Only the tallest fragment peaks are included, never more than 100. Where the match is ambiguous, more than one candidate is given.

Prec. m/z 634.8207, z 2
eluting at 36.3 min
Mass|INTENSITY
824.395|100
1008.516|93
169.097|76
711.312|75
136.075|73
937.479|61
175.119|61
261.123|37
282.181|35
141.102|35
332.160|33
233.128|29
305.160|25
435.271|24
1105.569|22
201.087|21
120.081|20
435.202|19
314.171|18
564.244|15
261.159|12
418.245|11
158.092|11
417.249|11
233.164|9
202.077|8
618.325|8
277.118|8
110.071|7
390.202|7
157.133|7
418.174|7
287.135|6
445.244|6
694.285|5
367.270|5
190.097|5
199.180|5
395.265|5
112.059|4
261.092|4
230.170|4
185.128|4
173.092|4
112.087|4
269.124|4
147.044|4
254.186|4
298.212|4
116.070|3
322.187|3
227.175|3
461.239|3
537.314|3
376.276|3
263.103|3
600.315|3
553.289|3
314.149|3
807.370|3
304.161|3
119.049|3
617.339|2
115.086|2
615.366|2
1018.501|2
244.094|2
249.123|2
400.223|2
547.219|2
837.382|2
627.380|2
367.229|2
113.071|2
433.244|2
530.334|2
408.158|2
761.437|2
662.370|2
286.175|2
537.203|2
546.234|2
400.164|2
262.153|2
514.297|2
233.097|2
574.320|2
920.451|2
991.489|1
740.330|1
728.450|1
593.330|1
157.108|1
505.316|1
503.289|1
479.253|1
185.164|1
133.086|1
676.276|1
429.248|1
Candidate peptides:
  YPAIIFEMER [99%]
Mods: none
Elemental formula: C59H89N13O16S
Monoisotopic mass: 1267.6271 Da
Share of listed intensity explained: 80%
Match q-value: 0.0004
Neutral mass: 1267.627 Da
Order not shown by the fragments: none
Assigned peaks:
  112.09 immonium R-NH3
  120.08 immonium F
  136.08 immonium Y
  141.10 int(PA-CO)
  157.11 y1-H2O
  157.13 int(AI-CO)
  158.09 y1-NH3
  169.10 int(PA)
  175.12 y1
  185.13 int(AI)
  199.18 int(II-CO)
  227.18 int(II)
  233.10 int(EM-CO)
  233.13 a2
  233.16 int(IF-CO)
  249.12 int(FE-CO)
  261.09 int(EM)
  261.12 b2
  261.16 int(IF)
  277.12 int(FE)
  282.18 int(PAI)
  287.14 y2-NH3
  298.21 int(AII)
  304.16 y2
  314.15 b3-H2O
  332.16 b3
  390.20 int(IFE)
  395.27 int(PAII)
  408.16 int(FEM)
  417.25 a4
  418.17 y3-NH3
  435.20 y3
  445.24 b4
  503.29 int(IIFE)
  537.20 int(FEME)
  546.23 y4-H2O
  547.22 y4-NH3
  553.29 y9 2+
  564.24 y4
  694.29 y5-NH3
  711.31 y5
  807.37 y6-NH3
  824.40 y6
  920.45 y7-NH3
  937.48 y7
  991.49 y8-NH3
  1008.52 y8
  1105.57 y9

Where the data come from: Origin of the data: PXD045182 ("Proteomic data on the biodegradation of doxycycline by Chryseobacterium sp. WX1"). The material is from Chryseobacterium sp. P567. Recorded for this sample: strain: WX1; material: cells; time: 24 h; medium: doxycycline degradation medium. Proteins were digested with trypsin. Spectra from Orbitrap Exploris 480, fragmentation method HCD.